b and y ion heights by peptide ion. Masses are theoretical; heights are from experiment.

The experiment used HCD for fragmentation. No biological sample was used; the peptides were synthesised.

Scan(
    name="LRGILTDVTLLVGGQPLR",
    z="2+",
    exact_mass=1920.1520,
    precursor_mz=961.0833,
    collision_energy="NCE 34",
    data=[(175.1190,0.31,"y1"),(270.1924,0.18,"b2"),(327.2139,0.04,"b3"),(385.2558,0.18,"y3"),(440.2980,0.04,"b4"),(485.2900,0.03,"b9²⁺"),(513.3143,0.02,"y4"),(541.8320,0.03,"b10²⁺"),(553.3820,0.05,"b5"),(570.3358,0.03,"y5"),(598.3741,0.04,"b11²⁺"),(627.3573,0.20,"y6"),(647.9083,0.02,"b12²⁺"),(654.4297,0.05,"b6"),(726.4257,0.15,"y7"),(769.4567,1.00,"b7"),(839.5098,0.15,"y8"),(868.5251,0.05,"b8"),(904.5413,0.06,"y17²⁺"),(952.5938,0.45,"y9"),(969.5728,0.07,"b9"),(1053.6415,0.23,"y10"),(1082.6569,0.11,"b10"),(1152.7100,0.81,"y11"),(1195.7408,0.13,"b11"),(1267.7368,0.19,"y12"),(1294.8093,0.10,"b12"),(1351.8308,0.04,"b13"),(1368.7845,0.22,"y13"),(1408.8522,0.06,"b14"),(1481.8687,0.17,"y14"),(1536.9108,0.18,"b15"),(1594.9526,0.03,"y15"),(1651.9741,0.29,"y16"),(1747.0476,0.04,"b17")]
)

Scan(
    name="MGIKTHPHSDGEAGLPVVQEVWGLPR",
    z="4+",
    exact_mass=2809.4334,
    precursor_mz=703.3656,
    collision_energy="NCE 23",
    data=[(272.1717,0.25,"y2"),(385.2558,0.08,"y3"),(442.2773,0.42,"y4"),(543.5999,0.17,"b16³⁺"),(576.6226,0.08,"b17³⁺"),(609.6454,0.08,"b18³⁺"),(628.3566,0.50,"y5"),(640.3615,0.25,"y11²⁺"),(695.3458,0.42,"b20³⁺"),(709.8277,0.25,"b14²⁺"),(727.4250,0.17,"y6"),(766.3698,1.00,"b15²⁺"),(790.3951,0.08,"b22³⁺"),(809.4022,0.08,"b23³⁺"),(856.4676,0.25,"y7"),(864.4303,0.75,"b17²⁺"),(913.9645,0.25,"b18²⁺"),(984.5261,0.25,"y8"),(1042.5151,0.17,"b20²⁺"),(1092.0493,0.17,"b21²⁺")]
)

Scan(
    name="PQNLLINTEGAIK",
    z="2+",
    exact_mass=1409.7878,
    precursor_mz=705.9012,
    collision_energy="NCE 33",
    data=[(147.1128,0.44,"y1"),(226.1186,1.00,"b2"),(260.1969,0.17,"y2"),(331.2340,0.06,"y3"),(340.1616,0.60,"b3"),(388.2554,0.31,"y4"),(453.2456,0.50,"b4"),(517.2980,0.08,"y5"),(566.3297,0.23,"b5"),(618.3457,0.19,"y6"),(679.4138,0.10,"b6"),(732.3887,0.52,"y7"),(793.4567,0.08,"b7"),(845.4727,0.73,"y8"),(958.5568,0.69,"y9"),(1071.6409,0.25,"y10"),(1080.5684,0.06,"b10"),(1151.6055,0.06,"b11"),(1185.6837,0.67,"y11"),(1313.7423,0.08,"y12")]
)

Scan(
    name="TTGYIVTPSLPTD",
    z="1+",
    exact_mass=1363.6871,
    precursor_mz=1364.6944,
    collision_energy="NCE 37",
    data=[(203.1026,0.23,"b2"),(235.0925,0.26,"y2"),(260.1241,0.27,"b3"),(332.1452,1.00,"y3"),(423.1874,0.31,"b4"),(445.2293,0.11,"y4"),(536.2715,0.13,"b5"),(629.3141,0.05,"y6"),(635.3399,0.04,"b6")]
)

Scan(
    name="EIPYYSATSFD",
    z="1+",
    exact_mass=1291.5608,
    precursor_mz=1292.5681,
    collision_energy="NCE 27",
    data=[(243.1339,0.03,"b2"),(281.1132,0.03,"y2"),(340.1867,0.04,"b3"),(368.1452,0.03,"y3"),(469.1929,0.05,"y4"),(503.2500,0.06,"b4"),(540.2300,0.04,"y5"),(627.2620,0.09,"y6"),(666.3134,0.18,"b5"),(753.3454,0.11,"b6"),(790.3254,0.16,"y7"),(824.3825,0.13,"b7"),(925.4302,0.16,"b8"),(953.3887,0.01,"y8"),(1012.4622,0.11,"b9"),(1050.4415,1.00,"y9"),(1159.5306,0.05,"b10")]
)

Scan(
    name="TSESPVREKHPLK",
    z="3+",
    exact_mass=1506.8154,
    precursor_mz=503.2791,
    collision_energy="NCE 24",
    data=[(147.1128,0.04,"y1"),(189.0870,0.23,"b2"),(357.2496,0.05,"y3"),(494.3085,0.02,"y4"),(552.3378,0.11,"y9²⁺"),(595.8538,0.34,"y10²⁺"),(660.3751,1.00,"y11²⁺"),(681.3622,0.07,"b12²⁺"),(703.8912,0.52,"y12²⁺")]
)

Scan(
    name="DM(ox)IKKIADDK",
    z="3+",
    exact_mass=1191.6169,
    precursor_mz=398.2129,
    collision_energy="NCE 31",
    data=[(147.1128,0.54,"y1"),(262.1397,1.00,"y2"),(263.0696,0.45,"b2"),(281.1476,0.06,"y5²⁺"),(345.1951,0.05,"y6²⁺"),(373.2175,0.07,"b6²⁺"),(376.1537,0.07,"b3"),(377.1667,0.30,"y3"),(408.7360,0.03,"b7²⁺"),(409.2425,0.21,"y7²⁺"),(448.2038,0.80,"y4"),(465.7846,0.23,"y8²⁺"),(523.7630,0.06,"b9²⁺"),(539.3022,0.04,"y9²⁺"),(561.2878,0.34,"y5"),(632.3436,0.12,"b5"),(689.3828,0.24,"y6"),(817.4778,0.04,"y7")]
)

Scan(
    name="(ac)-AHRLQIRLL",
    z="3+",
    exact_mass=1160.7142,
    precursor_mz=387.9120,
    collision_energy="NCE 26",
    data=[(132.1019,0.02,"y1"),(204.1111,0.09,"b3²⁺"),(251.1139,0.04,"b2"),(260.6532,0.02,"b4²⁺"),(324.6824,0.07,"b5²⁺"),(401.2871,0.05,"y3"),(407.2150,0.04,"b3"),(456.3111,0.42,"y7²⁺"),(459.2750,0.05,"b7²⁺"),(514.3712,0.13,"y4"),(515.8171,0.02,"b8²⁺"),(524.8405,1.00,"y8²⁺"),(642.4297,0.07,"y5"),(755.5138,0.05,"y6")]
)

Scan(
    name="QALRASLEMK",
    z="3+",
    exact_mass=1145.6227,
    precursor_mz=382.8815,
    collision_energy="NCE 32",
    data=[(147.1128,1.00,"y1"),(200.1030,0.02,"b2"),(260.6436,0.01,"y4²⁺"),(278.1533,0.89,"y2"),(407.1959,0.16,"y3"),(417.7287,0.19,"y7²⁺"),(435.2456,0.04,"b8²⁺"),(474.2708,0.19,"y8²⁺"),(500.7658,0.05,"b9²⁺"),(509.7893,0.09,"y9²⁺"),(520.2800,0.13,"y4"),(607.3120,0.09,"y5"),(627.3573,0.02,"b6"),(678.3491,0.07,"y6"),(740.4413,0.02,"b7"),(834.4502,0.02,"y7"),(869.4839,0.02,"b8")]
)

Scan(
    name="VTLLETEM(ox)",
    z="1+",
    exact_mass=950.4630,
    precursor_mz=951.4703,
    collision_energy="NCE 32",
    data=[(166.0532,1.00,"y1"),(201.1234,0.21,"b2"),(295.0958,0.41,"y2"),(314.2074,0.27,"b3"),(396.1435,0.44,"y3"),(427.2915,0.26,"b4"),(525.1861,0.14,"y4"),(556.3341,0.11,"b5"),(638.2701,0.12,"y5"),(751.3542,0.04,"y6")]
)

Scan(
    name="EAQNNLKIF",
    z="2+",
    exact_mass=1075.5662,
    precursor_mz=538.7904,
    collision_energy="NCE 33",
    data=[(166.0863,1.00,"y1"),(201.0870,0.09,"b2"),(279.1703,0.35,"y2"),(329.1456,0.07,"b3"),(407.2653,0.36,"y3"),(438.7505,0.03,"y7²⁺"),(443.1885,0.03,"b4"),(474.2691,0.02,"y8²⁺"),(520.3494,0.10,"y4"),(557.2314,0.09,"b5"),(634.3923,0.09,"y5"),(670.3155,0.15,"b6"),(748.4352,0.18,"y6"),(798.4105,0.06,"b7"),(911.4945,0.11,"b8"),(947.5309,0.03,"y8")]
)